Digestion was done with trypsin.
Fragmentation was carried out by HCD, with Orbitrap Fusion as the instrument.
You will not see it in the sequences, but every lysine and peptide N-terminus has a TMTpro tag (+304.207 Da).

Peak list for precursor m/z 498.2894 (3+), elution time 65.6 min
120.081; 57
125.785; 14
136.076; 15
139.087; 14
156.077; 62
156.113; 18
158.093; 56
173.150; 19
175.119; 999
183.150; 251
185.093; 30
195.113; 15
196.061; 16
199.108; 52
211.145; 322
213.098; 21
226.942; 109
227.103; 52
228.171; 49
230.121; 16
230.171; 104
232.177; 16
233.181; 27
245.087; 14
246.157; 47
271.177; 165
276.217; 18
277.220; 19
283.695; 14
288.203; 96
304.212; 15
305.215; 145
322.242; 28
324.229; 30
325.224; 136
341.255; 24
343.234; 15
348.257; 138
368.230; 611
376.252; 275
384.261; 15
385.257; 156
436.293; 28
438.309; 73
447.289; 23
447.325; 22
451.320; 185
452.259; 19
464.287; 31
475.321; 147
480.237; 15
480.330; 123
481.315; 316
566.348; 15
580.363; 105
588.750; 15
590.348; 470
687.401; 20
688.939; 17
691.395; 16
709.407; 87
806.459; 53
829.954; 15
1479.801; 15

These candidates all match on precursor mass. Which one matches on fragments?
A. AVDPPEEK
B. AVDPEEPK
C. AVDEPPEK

Option: A; peptide: AVDPPEEK.

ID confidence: very high
Peak annotations: 451.320: y1 | 580.363: y2 | 709.407: y3 | 806.459: y4 | 452.259: y5^2 | 376.252: b1 | 475.321: b2 | 590.348: b3 | 687.401: b4 | 691.395: y3-18 | 348.257: a1 | 447.325: a2 | 305.215: intact tag